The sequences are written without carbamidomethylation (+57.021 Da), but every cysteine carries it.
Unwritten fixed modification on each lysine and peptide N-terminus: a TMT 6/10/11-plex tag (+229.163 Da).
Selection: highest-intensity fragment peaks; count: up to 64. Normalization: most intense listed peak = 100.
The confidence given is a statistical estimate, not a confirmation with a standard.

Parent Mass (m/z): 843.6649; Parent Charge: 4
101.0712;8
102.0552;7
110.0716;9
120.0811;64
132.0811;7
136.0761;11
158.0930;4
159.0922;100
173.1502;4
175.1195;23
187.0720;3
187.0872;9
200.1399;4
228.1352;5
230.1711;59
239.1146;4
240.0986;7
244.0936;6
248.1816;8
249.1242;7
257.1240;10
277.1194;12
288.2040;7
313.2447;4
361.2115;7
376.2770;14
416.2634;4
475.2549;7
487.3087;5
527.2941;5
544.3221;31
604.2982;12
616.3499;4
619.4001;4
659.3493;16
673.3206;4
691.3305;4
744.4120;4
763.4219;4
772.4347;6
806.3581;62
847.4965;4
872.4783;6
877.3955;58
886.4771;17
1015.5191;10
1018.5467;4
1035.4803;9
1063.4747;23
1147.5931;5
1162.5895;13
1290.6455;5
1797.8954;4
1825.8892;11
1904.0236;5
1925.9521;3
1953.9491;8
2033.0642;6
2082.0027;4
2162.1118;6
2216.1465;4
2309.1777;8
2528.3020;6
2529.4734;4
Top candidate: MNESDAWFEEKQQQFENLDQQLR
Estimated confidence: confident, 99%
Share of listed intensity explained: 86%
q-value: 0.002
Protein: Sorting nexin-2 (SNX2, O60749)
Organism: Homo sapiens
Order taken from the database: none
Annotation:
101.0712;8 [Imm-Q]
102.0552;7 [Imm-E]
110.0716;9 [none]
120.0811;64 [Imm-F]
132.0811;7 [none]
136.0761;11 [none]
158.0930;4 [y1-NH3]
159.0922;100 [Imm-W]
173.1502;4 [none]
175.1195;23 [y1]
187.0720;3 [int(DA)]
187.0872;9 [none]
200.1399;4 [int(NL-CO)]
228.1352;5 [int(NL)]
230.1711;59 [cleaved tag]
239.1146;4 [none]
240.0986;7 [none]
244.0936;6 [int(NE)]
248.1816;8 [none]
249.1242;7 [int(FE-CO)]
257.1240;10 [int(QQ)]
277.1194;12 [int(FE)]
288.2040;7 [y2]
313.2447;4 [none]
361.2115;7 [b1]
376.2770;14 [none]
416.2634;4 [y3]
475.2549;7 [b2]
487.3087;5 [int(EK)]
527.2941;5 [y4-NH3]
544.3221;31 [y4]
604.2982;12 [b3]
616.3499;4 [int(EEK)]
619.4001;4 [none]
659.3493;16 [y5]
673.3206;4 [b4-H2O]
691.3305;4 [b4]
744.4120;4 [int(EEKQ)]
763.4219;4 [int(FEEK)]
772.4347;6 [y6]
806.3581;62 [b5]
847.4965;4 [none]
872.4783;6 [none]
877.3955;58 [b6]
886.4771;17 [y7]
1015.5191;10 [y8]
1018.5467;4 [none]
1035.4803;9 [a7]
1063.4747;23 [b7]
1147.5931;5 [none]
1162.5895;13 [y9]
1290.6455;5 [y10]
1797.8954;4 [a11]
1825.8892;11 [b11]
1904.0236;5 [y13]
1925.9521;3 [a12]
1953.9491;8 [b12]
2033.0642;6 [y14]
2082.0027;4 [b13]
2162.1118;6 [y15]
2216.1465;4 [none]
2309.1777;8 [y16]
2528.3020;6 [none]
2529.4734;4 [none]

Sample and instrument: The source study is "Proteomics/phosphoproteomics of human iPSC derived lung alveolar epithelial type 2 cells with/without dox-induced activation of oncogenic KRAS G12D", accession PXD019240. Sample source (organism): Homo sapiens. Sample conditions: strain: iPSC line with NKX2-1 GFP and SFTPC tdTomato reporters; material: iPSC-derived alveolar epithelial type 2 cells; genotype: doxycycline-inducible KRAS G12D in AAVS1; extract: whole proteome; tmt mix: doxycycline vs vehicle. Digest: trypsin. Spectra were acquired on Q Exactive HF-X. Multiply charged fragments may be listed at their singly charged m/z, since the data were charge-deconvoluted.